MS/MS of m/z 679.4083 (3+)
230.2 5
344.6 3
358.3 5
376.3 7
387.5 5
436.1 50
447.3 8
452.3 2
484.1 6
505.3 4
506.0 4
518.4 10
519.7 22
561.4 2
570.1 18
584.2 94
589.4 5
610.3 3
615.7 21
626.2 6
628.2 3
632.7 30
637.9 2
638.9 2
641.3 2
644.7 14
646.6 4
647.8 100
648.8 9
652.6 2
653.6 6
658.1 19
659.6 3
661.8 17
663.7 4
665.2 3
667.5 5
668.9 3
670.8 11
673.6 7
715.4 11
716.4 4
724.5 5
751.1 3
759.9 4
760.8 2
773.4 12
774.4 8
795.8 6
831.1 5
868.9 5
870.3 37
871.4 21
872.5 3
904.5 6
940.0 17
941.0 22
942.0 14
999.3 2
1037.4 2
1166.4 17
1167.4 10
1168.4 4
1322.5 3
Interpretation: (tmt)-AGK(tmt)PPGAEPPSAAAK(tmt)
Assignment confidence: 0.99
Not ruled out: nothing close
Theoretical neutral mass: 2035.2035 Da
Share of listed intensity explained: 50%
Backbone bonds with an ion: 8 of 14
Source protein: Microtubule cross-linking factor 1 (MTCL1, Q9Y4B5)
Residues: 144-158
Organism: Homo sapiens
Matched peaks: y1 (376.3); y2 (447.3); y3 (518.4); y4 (589.4); y6 (773.4); y7 (870.3); y7^2 (436.1); y12^2 (661.8); b3 (715.4); b7^2 (519.7); b8 (1166.4); b8^2 (584.2); b9^2 (632.7); b11^2 (724.5); b12^2 (759.9); b3 iso1 (716.4); y6 iso1 (774.4); y7 iso1 (871.4); b8 iso1 (1167.4)

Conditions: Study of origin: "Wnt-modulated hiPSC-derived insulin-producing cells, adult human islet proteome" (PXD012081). Origin (species): Homo sapiens. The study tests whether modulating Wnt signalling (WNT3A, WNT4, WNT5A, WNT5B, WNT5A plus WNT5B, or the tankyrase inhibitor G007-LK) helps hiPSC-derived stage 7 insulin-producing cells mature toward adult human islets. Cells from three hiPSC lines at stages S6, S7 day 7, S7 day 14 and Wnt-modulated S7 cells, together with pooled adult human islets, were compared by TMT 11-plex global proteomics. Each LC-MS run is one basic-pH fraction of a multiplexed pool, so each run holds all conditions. Digestion: trypsin. Data were collected with CID fragmentation on Orbitrap Fusion. Expect fragment mass errors of up to 0.5 m/z.